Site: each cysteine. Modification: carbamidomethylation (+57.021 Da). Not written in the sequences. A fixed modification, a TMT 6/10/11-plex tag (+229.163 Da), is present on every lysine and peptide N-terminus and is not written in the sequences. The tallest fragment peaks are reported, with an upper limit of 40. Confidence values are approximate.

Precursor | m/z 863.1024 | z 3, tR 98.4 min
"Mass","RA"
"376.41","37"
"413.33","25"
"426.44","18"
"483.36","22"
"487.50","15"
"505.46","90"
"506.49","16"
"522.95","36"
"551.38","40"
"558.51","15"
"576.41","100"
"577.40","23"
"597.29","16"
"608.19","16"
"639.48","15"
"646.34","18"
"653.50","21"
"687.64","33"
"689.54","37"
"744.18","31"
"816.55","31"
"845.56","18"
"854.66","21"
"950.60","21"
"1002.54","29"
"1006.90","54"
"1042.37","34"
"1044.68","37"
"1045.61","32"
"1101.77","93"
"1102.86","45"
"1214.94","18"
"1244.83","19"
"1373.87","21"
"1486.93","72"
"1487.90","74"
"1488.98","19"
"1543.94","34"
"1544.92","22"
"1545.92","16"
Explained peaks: 376.41 [y1 +K]; 505.46 [y2 +E]; 576.41 [y3 +A]; 689.54 [y4 +I]; 1044.68 [y7 +PEE]; 522.95 [y7(2+)]; 1101.77 [y8 +G]; 551.38 [y8(2+)]; 1214.94 [y9 +L]; 608.19 [y9(2+)]; 653.50 [b3 +M[Oxidation]LY]; 816.55 [b4 +Y]; 1002.54 [b6 +GE]; 1244.83 [b8 +NQ]; 1373.87 [b9 +E]; 687.64 [b9(2+)]; 1486.93 [b10 +L]; 744.18 [b10(2+)]; 1543.94 [b11 +G]; 1006.90 [b15(2+)]; 1042.37 [b16(2+) +A]; 487.50 [y2-H2O]; 558.51 [y3-H2O]; 845.56 [a5]; 506.49 [y2 M+1]; 577.40 [y3 M+1]; 1102.86 [y8 M+1]; 1487.90 [b10 M+1]; 1544.92 [b11 M+1]
Assignment: M[Oxidation]LYYGENQELGPEEIAEK
Match probability: 0.99
Molecular formula: C109[13C]8H181N23[15N]2O38S
Calculated monoisotopic mass: 2586.2929 Da
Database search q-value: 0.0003
Protein: Laminin subunit alpha-4 (Lama4, P97927)
Location: 395-412
Protein's organism: Mus musculus
Measured neutral mass: 2586.285 Da

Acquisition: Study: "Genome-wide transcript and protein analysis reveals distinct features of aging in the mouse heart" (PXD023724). The material is from Mus musculus. Digestion: trypsin. Spectra from Orbitrap Fusion, fragmentation method CID. Fragment m/z values are accurate only to about 0.5.